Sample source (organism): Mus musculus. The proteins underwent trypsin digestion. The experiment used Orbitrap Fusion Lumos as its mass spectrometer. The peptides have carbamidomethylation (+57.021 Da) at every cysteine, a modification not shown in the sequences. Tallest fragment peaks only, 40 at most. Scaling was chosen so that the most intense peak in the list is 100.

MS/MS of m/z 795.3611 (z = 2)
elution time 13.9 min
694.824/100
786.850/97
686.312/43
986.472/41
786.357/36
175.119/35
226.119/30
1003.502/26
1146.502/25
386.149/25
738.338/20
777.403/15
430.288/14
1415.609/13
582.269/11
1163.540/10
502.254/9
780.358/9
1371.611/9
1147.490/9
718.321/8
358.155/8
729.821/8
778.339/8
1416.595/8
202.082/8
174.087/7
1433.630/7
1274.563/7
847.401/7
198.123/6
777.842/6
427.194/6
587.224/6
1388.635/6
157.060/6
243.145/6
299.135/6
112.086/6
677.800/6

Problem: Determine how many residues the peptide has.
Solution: Length: 13 residues.

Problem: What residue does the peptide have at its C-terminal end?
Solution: It is arginine (R).

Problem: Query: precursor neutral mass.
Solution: 1588.708 Da; that is (m/z − 1.00728) times 2.

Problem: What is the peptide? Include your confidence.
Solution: NSPQCPESMEVRR
Match probability: 99%

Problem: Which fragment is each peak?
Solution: 694.824 -> y11²⁺ | 786.850 -> precursor-NH3²⁺ | 686.312 -> y11-NH3²⁺ | 986.472 -> y8-NH3 | 786.357 -> precursor-H2O²⁺ | 175.119 -> y1 | 226.119 -> PQ internal | 1003.502 -> y8 | 1146.502 -> y9-NH3 | 386.149 -> PQC internal | 738.338 -> y12²⁺ | 777.403 -> y6 | 430.288 -> y3 | 1415.609 -> b12 | 582.269 -> y9²⁺ | 1163.540 -> y9 | 502.254 -> y8²⁺ | 1371.611 -> y11-NH3 | 729.821 -> y12-NH3²⁺ | 202.082 -> b2 | 174.087 -> a2 | 1274.563 -> y10-NH3 | 198.123 -> PQ-CO internal | 427.194 -> b4 | 587.224 -> b5 | 1388.635 -> y11 | 299.135 -> b3 | 112.086 -> imm(R-NH3)

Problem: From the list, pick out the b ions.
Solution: b2, b3, b4, b5 and b12.

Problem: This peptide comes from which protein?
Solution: Lipopolysaccharide-responsive and beige-like anchor protein (Lrba, Q9ESE1), residues 828 to 840.

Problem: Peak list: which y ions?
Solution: y1, y3, y6, y8, y9, y11 and y12.

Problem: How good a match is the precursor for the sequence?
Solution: The mass error is -0.6 ppm, as the calculated m/z is 795.3616.